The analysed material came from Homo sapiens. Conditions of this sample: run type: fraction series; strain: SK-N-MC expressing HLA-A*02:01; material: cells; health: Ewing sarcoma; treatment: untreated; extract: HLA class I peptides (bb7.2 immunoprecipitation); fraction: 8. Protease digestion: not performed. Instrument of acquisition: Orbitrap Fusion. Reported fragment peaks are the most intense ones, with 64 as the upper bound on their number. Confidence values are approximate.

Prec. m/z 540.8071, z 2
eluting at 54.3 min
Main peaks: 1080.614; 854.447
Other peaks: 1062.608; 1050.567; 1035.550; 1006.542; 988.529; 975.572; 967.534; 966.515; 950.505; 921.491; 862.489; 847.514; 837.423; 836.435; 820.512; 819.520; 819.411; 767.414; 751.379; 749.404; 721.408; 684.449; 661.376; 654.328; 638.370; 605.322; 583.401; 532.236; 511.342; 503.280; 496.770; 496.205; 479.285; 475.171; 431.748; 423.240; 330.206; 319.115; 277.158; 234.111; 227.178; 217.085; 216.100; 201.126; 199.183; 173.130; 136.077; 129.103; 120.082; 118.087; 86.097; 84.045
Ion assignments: {"1080.614": "precursor", "854.447": "y7", "86.097": "imm. L/I", "975.572": "b8", "199.183": "a2", "967.534": "y8", "847.514": "b7", "227.178": "b2", "767.414": "y6", "749.404": "y6-H2O", "837.423": "y7-NH3", "201.126": "LS internal", "136.077": "imm. Y", "654.328": "y5", "234.111": "y2", "173.130": "LS-CO internal", "684.449": "b6", "84.045": "imm. Q-NH3", "836.435": "y7-H2O", "819.520": "a7", "216.100": "y2-H2O", "583.401": "b5", "479.285": "b8-H2O 2+", "217.085": "y2-NH3", "950.505": "y8-NH3"}
Best hit: LLSLRTYQS (prob. 99%)
Formula: C48H81N13O15 | Share of listed intensity explained: 78% | Bond coverage: 8 of 8 | Protein's organism: Homo sapiens | Order taken from the database: none